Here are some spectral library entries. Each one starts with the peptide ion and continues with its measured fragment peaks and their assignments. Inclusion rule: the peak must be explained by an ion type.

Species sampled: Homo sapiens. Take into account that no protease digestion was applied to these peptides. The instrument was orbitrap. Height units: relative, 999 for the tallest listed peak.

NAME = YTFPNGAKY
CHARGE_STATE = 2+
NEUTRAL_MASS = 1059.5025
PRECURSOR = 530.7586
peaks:
84.081:45[immonium K-NH3] 120.081:722[immonium F] 136.076:999[immonium Y] 182.081:79[y1+]
212.102:81[PN internal] 237.123:553[a2+] 243.110:23[NGA internal] 247.107:469[b2-H2O+]
265.118:273[b2+] 269.124:123[PNG internal] 310.175:171[y2+] 325.169:166[y6++]
340.161:255[PNGA internal] 394.175:38[b3-H2O+] 438.234:102[y4+] 468.256:171[PNGAK internal]
535.252:24[y5-NH3+] 552.274:105[y5+] 632.301:63[y6-NH3+] 649.330:962[y6+]
796.395:562[y7+] 897.439:151[y8+]
Certainty: 0.99

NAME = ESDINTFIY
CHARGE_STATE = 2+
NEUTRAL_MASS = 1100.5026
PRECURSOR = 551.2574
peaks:
84.045:24[immonium E-H2O] 86.097:999[immonium L/I] 88.039:21[immonium D] 120.081:457[immonium F]
136.075:419[immonium Y] 182.081:516[y1+] 198.087:33[NT-H2O internal] 216.098:79[NT internal]
295.164:83[y2+] 314.097:22[b3-H2O+] 332.107:45[b3+] 363.165:39[NTF internal]
427.181:40[b4-H2O+] 642.271:105[b6-H2O+] 643.264:50[b6-NH3+] 660.281:40[b6+]
789.335:29[b7-H2O+] 790.323:27[b7-NH3+]
Certainty: 0.99

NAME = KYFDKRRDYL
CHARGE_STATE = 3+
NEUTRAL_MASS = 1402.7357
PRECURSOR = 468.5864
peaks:
120.081:36[immonium F] 132.102:17[y1+] 136.076:140[immonium Y] 275.138:22[b2-NH3+]
295.166:15[y2+] 537.234:59[b4-NH3+] 554.260:81[b4+] 556.331:94[DKRR internal]
833.457:89[y6-NH3+] 850.488:903[y6+] 965.503:23[y7+] 1095.556:47[y8-NH3+]
1112.585:230[y8+] 1258.620:99[y9-NH3+] 1275.645:999[y9+] 1403.741:173[precursor+]
Certainty: 0.99

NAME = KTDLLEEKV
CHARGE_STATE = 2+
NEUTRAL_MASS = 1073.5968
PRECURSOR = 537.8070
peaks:
84.081:999[immonium K-NH3] 86.097:261[immonium L/I] 101.108:53[a1+] 102.055:58[immonium E]
246.181:208[y2+] 330.167:94[TDL internal] 345.176:50[b3+] 357.214:54[y3-H2O+]
375.224:118[y3+] 504.269:79[y4+] 543.351:50[a5+] 571.343:75[b5+]
617.349:51[y5+] 700.388:78[b6+] 730.430:64[y6+] 811.418:93[b7-H2O+]
829.428:201[b7+] 845.454:155[y7+] 946.509:261[y8+] 1074.607:489[precursor+]
Certainty: 0.99